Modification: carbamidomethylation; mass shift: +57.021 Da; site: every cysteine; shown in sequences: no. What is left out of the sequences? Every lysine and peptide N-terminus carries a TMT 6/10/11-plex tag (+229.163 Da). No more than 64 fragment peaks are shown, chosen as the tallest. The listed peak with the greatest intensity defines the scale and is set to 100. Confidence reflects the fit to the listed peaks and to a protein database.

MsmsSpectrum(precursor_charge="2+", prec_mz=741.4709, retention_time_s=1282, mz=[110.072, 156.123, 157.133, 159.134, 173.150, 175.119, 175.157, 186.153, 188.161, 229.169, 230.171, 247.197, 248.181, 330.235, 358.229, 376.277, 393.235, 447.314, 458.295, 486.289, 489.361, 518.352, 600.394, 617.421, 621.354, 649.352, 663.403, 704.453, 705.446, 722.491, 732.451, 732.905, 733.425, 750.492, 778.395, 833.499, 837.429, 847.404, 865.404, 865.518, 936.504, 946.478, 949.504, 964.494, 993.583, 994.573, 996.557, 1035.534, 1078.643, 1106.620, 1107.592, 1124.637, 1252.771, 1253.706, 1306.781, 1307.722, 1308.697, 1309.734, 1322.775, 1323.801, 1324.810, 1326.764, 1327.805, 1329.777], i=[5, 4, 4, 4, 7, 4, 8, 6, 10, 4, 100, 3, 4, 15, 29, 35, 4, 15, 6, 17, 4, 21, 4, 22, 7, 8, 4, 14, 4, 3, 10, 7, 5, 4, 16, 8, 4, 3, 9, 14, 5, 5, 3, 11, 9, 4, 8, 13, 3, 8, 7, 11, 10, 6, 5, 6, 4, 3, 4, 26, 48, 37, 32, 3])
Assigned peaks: 376.277 y1 | 447.314 y2 | 617.421 y4 | 732.451 y5 | 393.235 b1 | 750.492 b2 | 865.518 b3 | 600.394 y4-NH3 | 722.491 a2 | 230.171 tag ion
Peptide call: YKN[Deamidated]IGAK (confidence 98%)
Modified residues: deamidation on N3; Elemental formula: C60[13C]12H119N12[15N]3O17; Precursor mass error: +3.4 ppm; Bonds covered: 5 of 6; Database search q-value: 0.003; Protein: 60 kDa heat shock protein, mitochondrial (HSPD1, P10809); Residues: 90-96; Protein's organism: Homo sapiens

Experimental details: Source organism: Homo sapiens. Conditions of this sample: run type: fraction series; material: synovial tissue; mixed groups: rheumatoid arthritis pools and osteoarthritis pools; extract: high pH reversed-phase peptide fraction. The proteins underwent trypsin digestion. The fragmentation method was HCD, and the measurements were made on Q Exactive.